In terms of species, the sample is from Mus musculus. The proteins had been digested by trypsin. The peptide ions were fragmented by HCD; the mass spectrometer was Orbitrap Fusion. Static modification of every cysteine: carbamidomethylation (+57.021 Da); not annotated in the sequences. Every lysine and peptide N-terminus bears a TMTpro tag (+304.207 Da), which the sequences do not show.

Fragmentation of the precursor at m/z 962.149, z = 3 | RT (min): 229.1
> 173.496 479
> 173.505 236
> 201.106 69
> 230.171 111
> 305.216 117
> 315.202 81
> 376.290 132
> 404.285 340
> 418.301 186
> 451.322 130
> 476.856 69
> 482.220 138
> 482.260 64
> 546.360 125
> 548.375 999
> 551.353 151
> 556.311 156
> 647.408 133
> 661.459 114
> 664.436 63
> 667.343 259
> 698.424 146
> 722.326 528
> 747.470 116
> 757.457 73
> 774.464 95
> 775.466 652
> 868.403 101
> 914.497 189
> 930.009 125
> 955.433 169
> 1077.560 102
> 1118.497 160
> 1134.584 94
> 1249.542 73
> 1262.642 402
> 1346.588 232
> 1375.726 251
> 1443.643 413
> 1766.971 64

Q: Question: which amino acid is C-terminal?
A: Arginine, i.e. R.

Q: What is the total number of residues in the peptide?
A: 23 residues long.

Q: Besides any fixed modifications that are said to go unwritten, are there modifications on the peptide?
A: No.

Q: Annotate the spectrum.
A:
482.220 → y3 +CFR
868.403 → y7
955.433 → y8 +S
1118.497 → y9 +Y
1249.542 → y10 +M
1346.588 → y11 +P
1443.643 → y12 +P
722.326 → y12²⁺
418.301 → b1 +L
546.360 → b2 +Q
647.408 → b3 +T
775.466 → b4 +Q
757.457 → b4-H2O
747.470 → a4
482.260 → int. PPSLS
305.216 → intact tag

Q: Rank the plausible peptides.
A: LQTQPPSLSGQPPMYSGTLDCFR - 99%
Further peaks fit a co-eluting peptide: VFFTDYGQIPK (2+), giving y1 451.322, y2 548.375, b2 551.353, y3 661.459, b3 698.424, b5 914.497, b6 1077.560, b7 1134.584, b8 1262.642, b9 1375.726